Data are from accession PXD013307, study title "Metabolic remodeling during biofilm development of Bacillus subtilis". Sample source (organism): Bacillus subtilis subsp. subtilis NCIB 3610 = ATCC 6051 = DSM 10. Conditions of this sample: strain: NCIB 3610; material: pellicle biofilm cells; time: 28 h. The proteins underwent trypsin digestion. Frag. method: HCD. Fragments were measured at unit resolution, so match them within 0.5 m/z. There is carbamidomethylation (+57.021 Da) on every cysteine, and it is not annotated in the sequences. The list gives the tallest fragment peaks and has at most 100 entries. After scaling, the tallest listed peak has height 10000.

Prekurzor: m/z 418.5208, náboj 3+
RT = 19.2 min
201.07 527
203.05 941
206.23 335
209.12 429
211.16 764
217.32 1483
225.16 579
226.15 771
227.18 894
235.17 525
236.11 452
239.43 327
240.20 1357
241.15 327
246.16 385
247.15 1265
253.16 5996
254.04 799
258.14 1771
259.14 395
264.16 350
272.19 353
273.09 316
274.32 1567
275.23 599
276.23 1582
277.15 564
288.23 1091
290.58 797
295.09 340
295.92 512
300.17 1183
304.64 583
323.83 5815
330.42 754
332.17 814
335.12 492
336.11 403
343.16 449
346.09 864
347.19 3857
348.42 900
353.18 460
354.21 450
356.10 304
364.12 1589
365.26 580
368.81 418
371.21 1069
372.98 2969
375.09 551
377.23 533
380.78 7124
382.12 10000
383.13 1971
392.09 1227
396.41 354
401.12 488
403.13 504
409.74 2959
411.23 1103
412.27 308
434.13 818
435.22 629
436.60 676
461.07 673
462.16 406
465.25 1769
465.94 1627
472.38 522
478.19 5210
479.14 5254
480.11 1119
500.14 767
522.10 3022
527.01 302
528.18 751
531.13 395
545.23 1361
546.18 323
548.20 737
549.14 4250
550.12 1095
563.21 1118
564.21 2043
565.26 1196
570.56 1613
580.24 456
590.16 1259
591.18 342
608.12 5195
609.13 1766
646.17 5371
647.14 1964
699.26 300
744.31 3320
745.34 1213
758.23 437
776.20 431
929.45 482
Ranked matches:
#1 DHEPEPAMAEK, 99%
Modifications: none
Theoretical neutral mass: 1252.5394 Da
Taxon: Bacillus subtilis
Neutral mass: 1252.541 Da
Marked peaks:
b3 382.12
b2 253.16
y6 2+ 323.83
y6 646.17
b4 479.14
y4 478.19
b5 608.12
y5 549.14
y3 347.19
b3 isotope 383.13
y6 isotope 647.14
y2-H2O 258.14
b5 isotope 609.13
b3-H2O 364.12
y2 276.23
b10-H2O 2+ 545.23
b5-H2O 590.16
b4 isotope 480.11
y5 isotope 550.12
b7 776.20
b5-H2O isotope 591.18